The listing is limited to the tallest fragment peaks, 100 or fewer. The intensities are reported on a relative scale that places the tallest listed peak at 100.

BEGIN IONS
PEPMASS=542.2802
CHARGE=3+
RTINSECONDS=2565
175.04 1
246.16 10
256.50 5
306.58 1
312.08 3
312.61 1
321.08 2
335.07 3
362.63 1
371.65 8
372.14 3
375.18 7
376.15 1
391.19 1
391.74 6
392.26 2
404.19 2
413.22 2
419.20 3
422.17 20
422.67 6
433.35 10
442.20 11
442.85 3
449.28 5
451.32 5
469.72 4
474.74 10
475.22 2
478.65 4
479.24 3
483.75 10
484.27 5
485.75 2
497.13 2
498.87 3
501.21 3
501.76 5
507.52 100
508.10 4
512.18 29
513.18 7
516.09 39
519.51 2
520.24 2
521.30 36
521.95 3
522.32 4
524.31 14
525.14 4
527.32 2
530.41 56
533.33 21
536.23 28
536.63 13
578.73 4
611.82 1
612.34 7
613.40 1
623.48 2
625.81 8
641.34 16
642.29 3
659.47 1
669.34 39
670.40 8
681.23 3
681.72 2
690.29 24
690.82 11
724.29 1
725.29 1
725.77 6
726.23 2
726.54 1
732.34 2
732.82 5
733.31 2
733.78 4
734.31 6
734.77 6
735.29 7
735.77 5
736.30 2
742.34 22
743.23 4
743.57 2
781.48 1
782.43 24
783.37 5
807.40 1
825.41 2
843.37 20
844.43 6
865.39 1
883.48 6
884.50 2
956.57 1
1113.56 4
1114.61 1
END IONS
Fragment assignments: 246.16: y2 | 375.18: y3 | 512.18: y4 | 742.34: y6 | 371.65: y6(2+) | 843.37: y7 | 422.17: y7(2+) | 507.52: y9(2+) | 449.28: b2 | 612.34: b3 | 669.34: b4 | 782.43: b5 | 883.48: b6 | 442.20: b6(2+) | 1113.56: b8 | 625.81: b9(2+) | 690.29: b10(2+) | 433.35: b6-H2O(2+) | 483.75: b7-H2O(2+) | 641.34: y5 or a4 | 536.23: precursor-H2O(3+) | 376.15: y3 13C | 513.18: y4 13C | 613.40: b3 13C | 670.40: b4 13C | 743.23: y6 13C | 783.37: b5 13C | 844.43: y7 13C | 884.50: b6 13C | 1114.61: b8 13C
Possible sequences: {"[TMTpro]-SGYGLTTEHEAR": "99%"}
Formula: C63[13C]7H110N18[15N]2O24 | Bonds covered: 8 of 11 | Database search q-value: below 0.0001 | From protein: Imidazolonepropionase (hutI, A0A291Q9W4) | Organism: Streptomyces formicae | Precursor neutral mass: 1623.819 Da

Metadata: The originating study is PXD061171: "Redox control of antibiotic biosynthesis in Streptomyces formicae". The analysed material came from Streptomyces formicae. Recorded for this sample: material: whole-cell biomass; medium: SFM agar; time: 5 days growth. Enzyme used for proteolysis: trypsin. Acquired on Orbitrap Eclipse with CID. Fragment masses are of low resolution, good to about 0.5 m/z.